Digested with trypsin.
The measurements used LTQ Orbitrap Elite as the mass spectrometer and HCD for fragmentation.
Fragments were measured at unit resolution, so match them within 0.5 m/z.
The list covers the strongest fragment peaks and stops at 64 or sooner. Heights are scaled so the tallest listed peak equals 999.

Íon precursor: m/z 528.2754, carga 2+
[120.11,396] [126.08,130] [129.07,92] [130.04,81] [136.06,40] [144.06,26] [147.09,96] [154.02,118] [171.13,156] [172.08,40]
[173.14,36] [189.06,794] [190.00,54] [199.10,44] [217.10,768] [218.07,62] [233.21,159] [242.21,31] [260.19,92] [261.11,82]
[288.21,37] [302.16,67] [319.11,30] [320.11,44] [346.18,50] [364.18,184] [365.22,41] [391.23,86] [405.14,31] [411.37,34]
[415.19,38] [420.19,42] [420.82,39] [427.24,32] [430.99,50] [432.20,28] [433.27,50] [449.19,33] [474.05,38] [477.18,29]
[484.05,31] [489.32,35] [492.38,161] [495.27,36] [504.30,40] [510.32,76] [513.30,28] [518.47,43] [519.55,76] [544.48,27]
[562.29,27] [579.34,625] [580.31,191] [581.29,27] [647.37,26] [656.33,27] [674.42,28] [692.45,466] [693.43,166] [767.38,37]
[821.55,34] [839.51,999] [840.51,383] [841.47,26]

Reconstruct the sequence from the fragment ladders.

Precursor m/z 528.2754, charge 2+, neutral mass 1054.536 Da.

y ladder, read from the C-terminal end, beginning with water plus a proton (19.018):
y1 147.09: +128.07 = K/Q
y2 260.19: +113.10 = L/I
y3 391.23: +131.04 = M
y4 492.38: +101.15 = T
y5 579.34: +86.96 = S
y6 692.45: +113.11 = L/I
y7 839.51: +147.06 = F
From: last y ion; to: whole peptide (MH+); difference: 216.03 = a gap that could be C + L/I, or D + T, or E + S

Here is the b series, read from the N-terminus and starting from a proton (1.007):
b2 217.10: +216.09 = a gap that could be C + L/I, or D + T, or E + S
b3 364.18: +147.08 = F
b4 477.18: +113.00 = L/I

Combined: [216.09]FLSTML(K/Q). These steps give only the mass of each gap. Read L as L or I.

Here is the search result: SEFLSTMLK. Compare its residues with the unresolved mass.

The gap of 216.09 is SE, calculated 216.075.
Peptide mass: 1054.537 Da (calculated).

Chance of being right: 99%
Ion assignments:
ion	m/z
y1	147.09
y2	260.19
y3	391.23
y4	492.38
y5	579.34
y6	692.45
y7	839.51
b2	217.10
b3	364.18
b4	477.18
y1-H2O	129.07
y2-H2O	242.21
y5-NH3	562.29
y6-H2O	674.42
y7-H2O	821.55
b2-H2O	199.10
b3-H2O	346.18
b6-H2O	647.37
a2	189.06
immonium F	120.11
b3 13C	365.22
y5 13C	580.31
y6 13C	693.43
y7 13C	840.51